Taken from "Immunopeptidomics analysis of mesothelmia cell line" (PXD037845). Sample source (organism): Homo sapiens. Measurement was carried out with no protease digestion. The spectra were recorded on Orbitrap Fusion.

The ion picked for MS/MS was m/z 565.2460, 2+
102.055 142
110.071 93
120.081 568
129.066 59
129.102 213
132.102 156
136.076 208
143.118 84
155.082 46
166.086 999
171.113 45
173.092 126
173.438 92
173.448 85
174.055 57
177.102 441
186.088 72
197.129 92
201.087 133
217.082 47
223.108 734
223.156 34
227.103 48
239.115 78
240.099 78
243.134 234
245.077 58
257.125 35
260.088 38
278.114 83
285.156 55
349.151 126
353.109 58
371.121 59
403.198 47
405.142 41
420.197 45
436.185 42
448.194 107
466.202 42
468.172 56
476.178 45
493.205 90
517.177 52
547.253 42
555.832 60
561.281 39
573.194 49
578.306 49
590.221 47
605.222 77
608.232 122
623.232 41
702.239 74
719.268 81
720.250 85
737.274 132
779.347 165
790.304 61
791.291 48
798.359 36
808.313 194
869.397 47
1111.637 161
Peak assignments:
- 166.086: y1
- 223.108: y2
- 201.087: b2
- 623.232: b6
- 737.274: b7
- 808.313: b8
- 605.222: b6-H2O
- 719.268: b7-H2O
- 720.250: b7-NH3
- 790.304: b8-H2O
- 791.291: b8-NH3
- 173.092: a2
- 143.118: int AV-CO
- 171.113: int AV
- 186.088: int NA
- 217.082: int ED-CO
- 245.077: int ED
- 260.088: int DGS
- 278.114: int YN
- 285.156: int NAV
- 349.151: int YNA
- 436.185: int SYNA
- 102.055: immonium E
- 120.081: immonium F
- 136.076: immonium Y
Proposed peptide: AEDGSYNAVGF
Estimated probability: 99%
Mods: none; Molecular formula: C49H68N12O19; Calculated mass: 1128.4724 Da; Backbone bonds with an ion: 6 of 10; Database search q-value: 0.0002; Organism: Homo sapiens; Neutral mass: 1128.477 Da